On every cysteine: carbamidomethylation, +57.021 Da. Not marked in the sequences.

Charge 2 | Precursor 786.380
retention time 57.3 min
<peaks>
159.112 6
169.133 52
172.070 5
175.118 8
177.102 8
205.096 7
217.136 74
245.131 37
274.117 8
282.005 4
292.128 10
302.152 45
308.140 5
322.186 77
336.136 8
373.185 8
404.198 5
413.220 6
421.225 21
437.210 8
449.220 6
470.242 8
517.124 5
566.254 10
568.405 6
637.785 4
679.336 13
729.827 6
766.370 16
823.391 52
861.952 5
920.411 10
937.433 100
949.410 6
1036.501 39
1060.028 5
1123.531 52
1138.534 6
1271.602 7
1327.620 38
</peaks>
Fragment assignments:
mz,ion
175.118,y1 +R
322.186,y2 +F
437.210,y3 +D
566.254,y4 +E
679.336,y5 +L
766.370,y6 +S
823.391,y7 +G
937.433,y8 +N
1036.501,y9 +V
1123.531,y10 +S
1327.620,y12 +GF
729.827,y13 2+ +M
245.131,b2 +LM
302.152,b3 +G
449.220,b4 +F
920.411,y8-NH3
217.136,a2
421.225,a4
172.070,internal NG
177.102,internal GF-CO
205.096,internal GF
274.117,internal GFS-H2O
292.128,internal GFS
336.136,internal MGF
Proposed sequence: LMGFSVNGSLEDFR
Reliability: 0.99
PTMs: none | Theoretical neutral mass: 1570.7450 Da | Explained intensity: 82% | Backbone bonds with an ion: 13 of 13 | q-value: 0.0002 | Organism: Mycolicibacterium smegmatis | Neutral mass: 1570.745 Da | Order not shown by the fragments: none

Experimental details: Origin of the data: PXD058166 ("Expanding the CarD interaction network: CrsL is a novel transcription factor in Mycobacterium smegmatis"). Source organism: Mycolicibacterium smegmatis. Sample details: material: cells; genotype: wild type (untagged); time: stationary phase (24 h); medium: Middlebrook 7H9 with 0.2% glycerol and 0.05% Tween 80; extract: anti-FLAG immunoprecipitation eluate. Proteins were proteolysed with trypsin. These are HCD spectra acquired on Orbitrap Fusion Lumos.